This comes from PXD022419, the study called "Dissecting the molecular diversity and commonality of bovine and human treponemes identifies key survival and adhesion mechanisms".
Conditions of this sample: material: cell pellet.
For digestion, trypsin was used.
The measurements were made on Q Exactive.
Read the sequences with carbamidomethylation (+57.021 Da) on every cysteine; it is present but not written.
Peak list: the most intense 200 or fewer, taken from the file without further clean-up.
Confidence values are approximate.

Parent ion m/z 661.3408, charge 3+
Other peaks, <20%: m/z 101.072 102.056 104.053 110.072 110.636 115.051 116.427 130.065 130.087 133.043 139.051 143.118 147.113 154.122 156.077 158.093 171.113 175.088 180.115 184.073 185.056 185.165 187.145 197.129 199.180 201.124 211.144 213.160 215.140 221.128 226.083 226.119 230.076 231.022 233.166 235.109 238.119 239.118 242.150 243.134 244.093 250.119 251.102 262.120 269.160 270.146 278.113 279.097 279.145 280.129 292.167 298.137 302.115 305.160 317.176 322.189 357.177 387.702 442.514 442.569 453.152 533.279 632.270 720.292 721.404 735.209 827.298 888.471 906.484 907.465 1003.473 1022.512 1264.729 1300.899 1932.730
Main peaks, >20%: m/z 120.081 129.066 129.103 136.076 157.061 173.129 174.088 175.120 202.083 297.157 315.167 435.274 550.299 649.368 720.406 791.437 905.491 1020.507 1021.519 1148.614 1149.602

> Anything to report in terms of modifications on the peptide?
Nope.

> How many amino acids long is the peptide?
17 residues long.

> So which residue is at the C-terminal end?
That is arginine (R).

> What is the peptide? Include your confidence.
NSIIENYKDNAAVDIFR
Match confidence: 0.99

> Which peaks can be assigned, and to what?
120.081 immonium F | 435.274 y3 | 136.076 immonium Y | 1020.507 y9 | 720.406 y6 | 202.083 b2 | 1148.614 y10 | 174.088 a2 | 175.120 y1 | 905.491 y8 | 315.167 b3 | 791.437 y7 | 297.157 b3-H2O | 649.368 y5 | 550.299 y4 | 173.129 SI-CO internal | 250.119 NY-CO internal | 357.177 IEN internal | 215.140 IE-CO internal | 243.134 IE internal | 102.056 immonium E | 244.093 EN internal | 143.118 AV-CO internal | 184.073 b2-H2O | 201.124 SI internal | 226.083 EN-H2O internal | 305.160 y2-NH3 | 158.093 y1-NH3 | 322.189 y2 | 292.167 YK internal | 298.137 b3-NH3 | 242.150 AAV internal | 278.113 NY internal | 171.113 AV internal | 533.279 y4-NH3 | 230.076 DN internal | 185.056 b2-NH3 | 721.404 y6 isotope

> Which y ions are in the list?
y1, y2, y3, y4, y5, y6, y7, y8, y9 and y10.